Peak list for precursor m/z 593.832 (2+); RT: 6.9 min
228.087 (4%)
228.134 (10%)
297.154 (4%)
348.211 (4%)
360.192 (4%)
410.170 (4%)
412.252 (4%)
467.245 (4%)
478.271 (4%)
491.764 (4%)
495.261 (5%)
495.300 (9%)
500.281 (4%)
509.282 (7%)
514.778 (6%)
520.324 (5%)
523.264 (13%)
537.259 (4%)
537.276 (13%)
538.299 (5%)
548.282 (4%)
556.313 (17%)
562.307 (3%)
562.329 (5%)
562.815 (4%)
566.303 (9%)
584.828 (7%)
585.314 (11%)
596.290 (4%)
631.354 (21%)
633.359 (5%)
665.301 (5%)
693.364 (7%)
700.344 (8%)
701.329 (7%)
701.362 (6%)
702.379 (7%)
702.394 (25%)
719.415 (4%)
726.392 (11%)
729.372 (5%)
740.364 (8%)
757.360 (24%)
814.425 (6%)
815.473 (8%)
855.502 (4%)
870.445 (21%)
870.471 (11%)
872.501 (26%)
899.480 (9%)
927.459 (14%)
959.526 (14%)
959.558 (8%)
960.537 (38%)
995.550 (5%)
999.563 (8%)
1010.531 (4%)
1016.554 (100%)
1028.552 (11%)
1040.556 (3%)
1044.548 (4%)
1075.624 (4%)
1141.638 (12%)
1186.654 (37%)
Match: [+57.0215]-IGSGLAHAYIK (medium, 75%)
Observed mass: 1185.649 Da
Interpreted peaks:
m/z 631.354: y5
m/z 702.394: y6 +A
m/z 815.473: y7 +L
m/z 872.501: y8 +G
m/z 959.526: y9 +S
m/z 1016.554: y10 +G
m/z 228.134: b2 +[+57.0215]-IG
m/z 556.313: b6
m/z 693.364: b7 +H
m/z 927.459: b9 +AY
m/z 1040.556: b10 +I
m/z 297.154: b3-H2O
m/z 538.299: b6-H2O
m/z 584.828: precursor-H2O++
m/z 585.314: precursor-NH3++
m/z 1186.654: precursor

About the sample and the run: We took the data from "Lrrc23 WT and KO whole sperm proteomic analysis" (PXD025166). Source organism: Mus musculus. Sample details: material: sperm; genotype: wild type; extract: urea lysate, trypsin digest. Cleaved with trypsin. The instrument was timsTOF Pro.